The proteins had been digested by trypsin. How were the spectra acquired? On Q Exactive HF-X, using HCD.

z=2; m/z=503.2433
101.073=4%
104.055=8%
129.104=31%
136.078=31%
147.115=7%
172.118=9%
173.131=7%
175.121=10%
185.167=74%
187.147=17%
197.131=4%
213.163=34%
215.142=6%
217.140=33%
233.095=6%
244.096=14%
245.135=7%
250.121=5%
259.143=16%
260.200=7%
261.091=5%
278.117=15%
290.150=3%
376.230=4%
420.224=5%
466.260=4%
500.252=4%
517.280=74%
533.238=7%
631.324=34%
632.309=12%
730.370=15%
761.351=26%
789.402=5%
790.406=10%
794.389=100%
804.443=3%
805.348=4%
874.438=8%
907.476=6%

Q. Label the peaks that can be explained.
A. 175.121 is y1, 290.150 is y2, 533.238 is y4, 632.309 is y5, 761.351 is y6, 874.438 is y7, 245.135 is b2, 217.140 is a2, 104.055 is imm(M)

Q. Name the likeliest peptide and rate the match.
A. MLEVNEDR [99%]
Likely co-fragmented peptide: VIYNPTSGR [z=2] - 213.163 is b2, 376.230 is b3, 420.224 is y4, 517.280 is y5, 631.324 is y6, 794.389 is y7, 907.476 is y8